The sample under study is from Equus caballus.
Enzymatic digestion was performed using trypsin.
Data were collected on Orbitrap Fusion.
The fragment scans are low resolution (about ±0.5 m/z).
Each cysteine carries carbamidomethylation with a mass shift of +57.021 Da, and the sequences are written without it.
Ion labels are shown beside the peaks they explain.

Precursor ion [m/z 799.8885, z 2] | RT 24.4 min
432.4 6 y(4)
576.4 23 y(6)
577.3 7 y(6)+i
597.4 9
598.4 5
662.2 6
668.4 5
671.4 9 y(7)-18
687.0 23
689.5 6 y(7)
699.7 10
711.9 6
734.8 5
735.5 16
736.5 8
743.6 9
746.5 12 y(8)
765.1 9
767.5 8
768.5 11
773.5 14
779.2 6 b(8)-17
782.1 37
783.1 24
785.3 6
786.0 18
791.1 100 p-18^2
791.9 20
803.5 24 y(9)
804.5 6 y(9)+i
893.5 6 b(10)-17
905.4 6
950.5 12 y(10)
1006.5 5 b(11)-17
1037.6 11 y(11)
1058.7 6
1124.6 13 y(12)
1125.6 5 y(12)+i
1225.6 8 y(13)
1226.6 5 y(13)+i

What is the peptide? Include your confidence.
QSSATSSFGGLGSGSLR (confidence 0.99)

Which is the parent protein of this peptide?
Keratin, type I cytoskeletal 19 (A0A3Q2L5E0), residues 8 to 24.

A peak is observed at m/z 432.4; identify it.
m/z 432.4 is y(4): the last 4 residues (GSLR), charge 1+.

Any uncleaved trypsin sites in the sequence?
No, none.